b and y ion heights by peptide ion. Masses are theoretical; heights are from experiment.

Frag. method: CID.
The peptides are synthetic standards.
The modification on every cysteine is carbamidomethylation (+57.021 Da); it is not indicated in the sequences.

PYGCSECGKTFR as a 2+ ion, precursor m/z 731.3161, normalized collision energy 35
261.123; 6 [b2]
318.145; 8 [b3]
322.187; 7 [y2]
423.235; 21 [y3]
478.175; 8 [b4]
492.732; 4 [y8^2]
551.330; 8 [y4]
565.208; 2 [b5]
572.747; 8 [y9^2]
601.258; 100 [y10^2]
608.352; 19 [y5]
644.260; 2 [b11^2]
682.790; 72 [y11^2]
694.250; 8 [b6]
768.382; 36 [y6]
854.281; 4 [b7]
897.425; 19 [y7]
911.302; 1 [b8]
984.457; 41 [y8]
1039.397; 17 [b9]
1140.445; 3 [b10]
1144.487; 12 [y9]
1201.509; 61 [y10]
1287.513; 10 [b11]
1364.572; 9 [y11]

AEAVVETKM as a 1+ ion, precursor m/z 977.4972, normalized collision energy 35
272.124; 3 [b3]
278.153; 4 [y2]
371.193; 55 [b4]
379.201; 38 [y3]
470.261; 51 [b5]
508.244; 47 [y4]
599.304; 74 [b6]
607.312; 64 [y5]
700.351; 100 [b7]
706.380; 19 [y6]
777.417; 80 [y7]
828.446; 63 [b8]

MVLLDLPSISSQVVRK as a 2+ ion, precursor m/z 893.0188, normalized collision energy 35
344.200; 7 [b3]
402.282; 2 [y3]
457.284; 4 [b4]
458.782; 6 [y8^2]
501.351; 2 [y4]
502.298; 2 [y9^2]
550.825; 4 [y10^2]
572.311; 16 [b5]
607.367; 16 [y11^2]
629.409; 2 [y5]
664.880; 6 [y12^2]
685.395; 9 [b6]
716.441; 6 [y6]
721.422; 12 [y13^2]
777.964; 38 [y14^2]
782.448; 4 [b7]
803.473; 19 [y7]
819.966; 2 [b15^2]
827.499; 7 [y15^2]
869.480; 5 [b8]
916.557; 4 [y8]
982.564; 1 [b9]
1003.589; 6 [y9]
1069.596; 1 [b10]
1100.642; 100 [y10]
1213.726; 25 [y11]
1284.687; 1 [b12]
1328.753; 17 [y12]
1441.837; 4 [y13]
1554.921; 1 [y14]
1638.925; 2 [b15]

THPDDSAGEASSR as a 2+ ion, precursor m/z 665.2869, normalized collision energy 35
239.114; 21 [b2]
420.220; 2 [y4]
546.234; 7 [y11^2]
566.221; 2 [b5]
606.284; 2 [y6]
724.290; 1 [b7]
764.353; 4 [y8]
879.380; 4 [y9]
910.354; 2 [b9]
994.407; 1 [y10]
1091.460; 100 [y11]

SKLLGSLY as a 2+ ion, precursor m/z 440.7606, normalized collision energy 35
182.081; 54 [y1]
216.134; 23 [b2]
295.165; 33 [y2]
329.218; 25 [b3]
350.224; 9 [b7^2]
382.197; 7 [y3]
397.245; 3 [y7^2]
499.324; 9 [b5]
552.303; 15 [y5]
586.356; 14 [b6]
665.387; 35 [y6]
699.440; 100 [b7]

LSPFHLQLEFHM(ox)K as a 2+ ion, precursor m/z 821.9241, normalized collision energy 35
294.148; 4 [y2]
348.197; 1 [b6^2]
412.227; 2 [b7^2]
431.207; 4 [y3]
445.245; 2 [b4]
474.734; 8 [y7^2]
531.276; 3 [y8^2]
533.290; 2 [b9^2]
578.276; 9 [y4]
582.303; 8 [b5]
599.805; 10 [y9^2]
606.824; 2 [b10^2]
673.340; 5 [y10^2]
675.354; 19 [b11^2]
695.388; 10 [b6]
707.318; 9 [y5]
721.866; 100 [y11^2]
748.871; 19 [b12^2]
765.382; 10 [y12^2]
936.530; 11 [b8]
948.461; 13 [y7]
1061.545; 15 [y8]
1065.573; 13 [b9]
1198.604; 7 [y9]
1212.641; 6 [b10]
1349.700; 12 [b11]
1442.725; 2 [y11]
1496.735; 4 [b12]

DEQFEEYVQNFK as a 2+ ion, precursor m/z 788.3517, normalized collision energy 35
245.077; 5 [b2]
294.181; 12 [y2]
373.135; 21 [b3]
408.224; 47 [y3]
520.204; 30 [b4]
536.283; 93 [y4]
602.288; 2 [y9^2]
635.351; 65 [y5]
649.246; 39 [b5]
666.317; 56 [y10^2]
730.838; 1 [y11^2]
778.289; 38 [b6]
798.414; 67 [y6]
927.457; 69 [y7]
941.352; 51 [b7]
1040.421; 100 [b8]
1056.500; 62 [y8]
1168.479; 37 [b9]
1203.568; 50 [y9]
1282.522; 19 [b10]
1331.627; 3 [y10]
1429.591; 25 [b11]

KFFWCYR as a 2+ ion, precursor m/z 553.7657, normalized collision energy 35
175.119; 1 [y1]
276.171; 9 [b2]
338.182; 3 [y2]
423.239; 5 [b3]
489.718; 2 [y6^2]
498.213; 13 [y3]
609.318; 3 [b4]
684.292; 37 [y4]
769.349; 2 [b5]
831.361; 91 [y5]
932.412; 2 [b6]
978.429; 100 [y6]

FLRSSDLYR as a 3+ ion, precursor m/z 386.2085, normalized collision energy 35
175.119; 7 [y1]
209.134; 1 [b3^2]
226.137; 6 [y3^2]
261.160; 8 [b2]
283.650; 2 [y4^2]
296.166; 10 [b5^2]
338.182; 43 [y2]
353.680; 27 [b6^2]
370.682; 2 [y6^2]
410.222; 6 [b7^2]
417.261; 3 [b3]
448.733; 100 [y7^2]
451.266; 23 [y3]
504.293; 2 [b4]
505.275; 73 [y8^2]
566.293; 9 [y4]
591.325; 4 [b5]
706.352; 12 [b6]

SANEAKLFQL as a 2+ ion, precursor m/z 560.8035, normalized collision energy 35
260.160; 19 [y2]
273.119; 2 [b3]
402.162; 13 [b4]
407.229; 15 [y3]
431.227; 7 [b8^2]
473.199; 28 [b5]
481.769; 49 [y8^2]
495.256; 100 [b9^2]
517.287; 11 [y9^2]
520.313; 11 [y4]
601.294; 13 [b6]
648.408; 17 [y5]
714.378; 19 [b7]
719.445; 24 [y6]
848.488; 8 [y7]
861.446; 73 [b8]
962.531; 9 [y8]
989.505; 18 [b9]